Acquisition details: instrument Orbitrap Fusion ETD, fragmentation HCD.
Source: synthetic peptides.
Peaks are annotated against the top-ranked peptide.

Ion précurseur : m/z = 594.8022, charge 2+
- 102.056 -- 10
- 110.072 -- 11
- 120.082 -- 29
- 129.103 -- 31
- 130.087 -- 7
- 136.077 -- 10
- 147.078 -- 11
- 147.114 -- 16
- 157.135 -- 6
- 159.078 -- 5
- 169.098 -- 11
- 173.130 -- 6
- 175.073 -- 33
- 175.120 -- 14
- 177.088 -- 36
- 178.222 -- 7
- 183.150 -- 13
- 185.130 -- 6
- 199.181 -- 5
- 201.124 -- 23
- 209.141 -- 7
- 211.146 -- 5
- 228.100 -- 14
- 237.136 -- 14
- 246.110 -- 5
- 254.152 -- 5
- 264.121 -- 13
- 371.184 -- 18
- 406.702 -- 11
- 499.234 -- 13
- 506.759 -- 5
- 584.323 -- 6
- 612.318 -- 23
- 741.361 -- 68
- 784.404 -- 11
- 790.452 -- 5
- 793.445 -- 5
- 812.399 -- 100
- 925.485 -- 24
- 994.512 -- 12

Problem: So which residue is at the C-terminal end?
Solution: A, that is, alanine.

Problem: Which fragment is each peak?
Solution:
y_2 +SA	177.088
y_3 +S	264.121
b_2 +HV	237.136
b_4 +DF	499.234
b_5 +L	612.318
b_6 +E	741.361
b_6++	371.184
b_7 +A	812.399
b_7++	406.702
b_8 +I	925.485
b_9++ +S	506.759
y_2-H2O	159.078
y_3-H2O	246.110
b_9-H2O	994.512
a_2	209.141
a_5	584.323
a_7	784.404
int(SS-CO)	147.078
int(AI-CO)	157.135
int(IS-CO)	173.130
int(SS)	175.073
int(AI)	185.130
int(IS)	201.124
Imm-E	102.056
Imm-H	110.072
Imm-F	120.082

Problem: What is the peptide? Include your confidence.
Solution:
- HVDFLEAISSA, 99%